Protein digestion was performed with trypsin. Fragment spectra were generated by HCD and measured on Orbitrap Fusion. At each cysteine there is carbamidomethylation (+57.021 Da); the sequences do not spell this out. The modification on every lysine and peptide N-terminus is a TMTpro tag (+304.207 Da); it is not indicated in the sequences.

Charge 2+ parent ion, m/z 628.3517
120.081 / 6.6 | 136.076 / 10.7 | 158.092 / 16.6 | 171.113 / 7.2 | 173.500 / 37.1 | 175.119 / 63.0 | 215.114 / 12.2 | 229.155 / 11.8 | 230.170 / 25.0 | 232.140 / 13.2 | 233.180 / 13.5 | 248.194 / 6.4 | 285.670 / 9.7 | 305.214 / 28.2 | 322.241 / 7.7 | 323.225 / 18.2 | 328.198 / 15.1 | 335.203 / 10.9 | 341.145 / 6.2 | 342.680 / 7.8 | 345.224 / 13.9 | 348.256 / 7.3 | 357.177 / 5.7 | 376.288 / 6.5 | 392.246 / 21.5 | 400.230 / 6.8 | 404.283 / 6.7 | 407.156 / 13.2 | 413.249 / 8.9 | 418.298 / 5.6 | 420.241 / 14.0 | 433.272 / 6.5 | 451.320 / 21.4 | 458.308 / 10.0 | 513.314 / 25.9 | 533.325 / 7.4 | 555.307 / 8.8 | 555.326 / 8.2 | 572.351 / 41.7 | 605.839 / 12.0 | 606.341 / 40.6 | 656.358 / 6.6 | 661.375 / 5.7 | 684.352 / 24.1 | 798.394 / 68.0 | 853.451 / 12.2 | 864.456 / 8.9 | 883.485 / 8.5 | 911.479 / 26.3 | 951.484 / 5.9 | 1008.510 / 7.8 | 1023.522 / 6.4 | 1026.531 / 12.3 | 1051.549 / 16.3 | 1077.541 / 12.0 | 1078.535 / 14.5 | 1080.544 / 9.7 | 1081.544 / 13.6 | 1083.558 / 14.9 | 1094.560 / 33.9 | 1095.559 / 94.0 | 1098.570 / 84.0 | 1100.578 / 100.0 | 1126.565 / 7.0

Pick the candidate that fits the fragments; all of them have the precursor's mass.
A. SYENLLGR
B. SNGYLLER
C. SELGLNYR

Option: A; peptide: SYENLLGR. Count the b and y ions that match: 11 for A, 3 for B and 3 for C.

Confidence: firm, 99%
Ion assignments:
136.076,immonium Y
158.092,y1-NH3
175.119,y1
215.114,y2-NH3
232.140,y2
305.214,whole tag
328.198,y3-NH3
345.224,y3
357.177,internal ENL
392.246,b1
407.156,internal YEN
458.308,y4
555.307,b2
555.326,y5-NH3
572.351,y5
656.358,a3
684.352,b3
798.394,b4
864.456,y7
883.485,a5
911.479,b5